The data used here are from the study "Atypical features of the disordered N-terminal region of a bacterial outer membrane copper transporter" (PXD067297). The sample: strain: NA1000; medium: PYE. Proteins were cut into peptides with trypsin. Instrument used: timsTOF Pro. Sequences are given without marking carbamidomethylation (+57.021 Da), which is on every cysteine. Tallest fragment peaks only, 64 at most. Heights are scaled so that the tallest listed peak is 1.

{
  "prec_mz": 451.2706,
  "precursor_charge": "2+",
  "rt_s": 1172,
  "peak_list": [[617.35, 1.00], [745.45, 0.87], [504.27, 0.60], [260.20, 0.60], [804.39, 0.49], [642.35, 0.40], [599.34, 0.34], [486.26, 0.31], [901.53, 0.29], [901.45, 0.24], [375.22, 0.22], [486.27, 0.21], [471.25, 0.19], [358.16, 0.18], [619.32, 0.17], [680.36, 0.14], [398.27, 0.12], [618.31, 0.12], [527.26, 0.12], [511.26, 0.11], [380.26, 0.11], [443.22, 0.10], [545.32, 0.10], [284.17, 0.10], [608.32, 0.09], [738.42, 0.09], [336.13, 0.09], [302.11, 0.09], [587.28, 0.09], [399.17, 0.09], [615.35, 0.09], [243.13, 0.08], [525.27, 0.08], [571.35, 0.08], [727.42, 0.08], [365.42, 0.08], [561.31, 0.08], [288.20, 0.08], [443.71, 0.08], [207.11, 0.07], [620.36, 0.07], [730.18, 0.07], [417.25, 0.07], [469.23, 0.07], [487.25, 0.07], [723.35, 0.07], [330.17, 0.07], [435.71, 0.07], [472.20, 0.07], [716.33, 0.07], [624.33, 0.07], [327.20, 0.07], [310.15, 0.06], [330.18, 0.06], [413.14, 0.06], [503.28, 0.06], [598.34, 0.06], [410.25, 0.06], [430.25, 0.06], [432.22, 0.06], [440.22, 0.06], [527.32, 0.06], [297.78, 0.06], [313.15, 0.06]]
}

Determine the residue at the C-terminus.
K, lysine.

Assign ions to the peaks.
260.20 → y2 +IK
375.22 → y3 +D
504.27 → y4 +E
617.35 → y5 +L
745.45 → y6 +K
398.27 → b4
527.32 → b5 +E
642.35 → b6 +D
486.26 → y4-H2O
599.34 → y5-H2O
380.26 → b4-H2O
624.33 → b6-H2O
901.53 → prec
243.13 → int LE
358.16 → int LED
471.25 → int LEDI

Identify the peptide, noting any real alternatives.
1. GVKLEDIK (0.99)

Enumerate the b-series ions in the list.
b4, b5 and b6.

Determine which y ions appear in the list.
y2, y3, y4, y5 and y6.

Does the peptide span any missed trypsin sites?
Missed after K3; count 1.